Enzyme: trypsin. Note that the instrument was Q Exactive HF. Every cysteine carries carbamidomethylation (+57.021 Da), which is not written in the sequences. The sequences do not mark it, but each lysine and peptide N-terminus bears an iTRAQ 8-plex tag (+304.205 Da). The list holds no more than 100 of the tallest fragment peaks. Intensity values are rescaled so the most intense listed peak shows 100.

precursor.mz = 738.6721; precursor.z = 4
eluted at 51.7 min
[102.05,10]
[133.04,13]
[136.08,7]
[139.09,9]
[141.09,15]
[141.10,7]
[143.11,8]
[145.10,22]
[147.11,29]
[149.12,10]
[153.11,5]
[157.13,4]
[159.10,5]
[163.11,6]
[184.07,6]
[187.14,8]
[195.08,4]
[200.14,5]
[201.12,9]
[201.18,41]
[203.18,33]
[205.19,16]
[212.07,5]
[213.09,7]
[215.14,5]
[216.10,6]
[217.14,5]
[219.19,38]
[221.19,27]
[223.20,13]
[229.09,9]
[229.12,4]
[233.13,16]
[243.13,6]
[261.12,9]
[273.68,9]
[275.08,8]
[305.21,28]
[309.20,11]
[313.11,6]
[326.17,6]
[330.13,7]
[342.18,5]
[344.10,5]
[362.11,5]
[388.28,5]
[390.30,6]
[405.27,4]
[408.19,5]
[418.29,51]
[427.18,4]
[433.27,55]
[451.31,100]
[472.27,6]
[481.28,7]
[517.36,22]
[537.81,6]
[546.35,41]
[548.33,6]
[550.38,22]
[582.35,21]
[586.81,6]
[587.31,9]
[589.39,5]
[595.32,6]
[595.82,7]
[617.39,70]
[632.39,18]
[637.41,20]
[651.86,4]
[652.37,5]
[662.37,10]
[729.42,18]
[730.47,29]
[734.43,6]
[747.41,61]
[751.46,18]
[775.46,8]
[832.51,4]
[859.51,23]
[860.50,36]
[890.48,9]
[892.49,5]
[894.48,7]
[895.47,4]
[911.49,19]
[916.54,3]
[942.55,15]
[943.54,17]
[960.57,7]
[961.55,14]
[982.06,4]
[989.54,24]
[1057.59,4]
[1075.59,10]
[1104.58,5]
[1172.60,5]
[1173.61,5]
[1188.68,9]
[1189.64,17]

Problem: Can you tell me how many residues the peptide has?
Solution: It has 17 residues.

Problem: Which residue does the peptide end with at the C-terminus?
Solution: K, that is, lysine.

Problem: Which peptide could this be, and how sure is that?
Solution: QLALETIDINKDPYFMK [99%]

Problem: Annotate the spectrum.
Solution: 102.05 (immonium E), 136.08 (immonium Y), 305.21 (intact tag), 405.27 (a1+), 408.19 (internal-PYF), 433.27 (b1+), 451.31 (y1+), 546.35 (b2+), 582.35 (y2+), 589.39 (a3+), 617.39 (b3+), 662.37 (internal-NKD), 729.42 (y3+), 730.47 (b4+), 775.46 (internal-DINK), 859.51 (b5+), 892.49 (y4+), 942.55 (b6-H2O+), 943.54 (b6-NH3+), 960.57 (b6+), 982.06 (b12++), 989.54 (y5+), 1188.68 (b8+)
Likely interfering peptide: IVDDLTNNLCNSVK (3+, m/z 738.40): 517.36 (b2+), 550.38 (y2+), 632.39 (b3+), 637.41 (y3+), 747.41 (b4+), 751.46 (y4+), 860.50 (b5+), 911.49 (y5+), 1075.59 (b7+)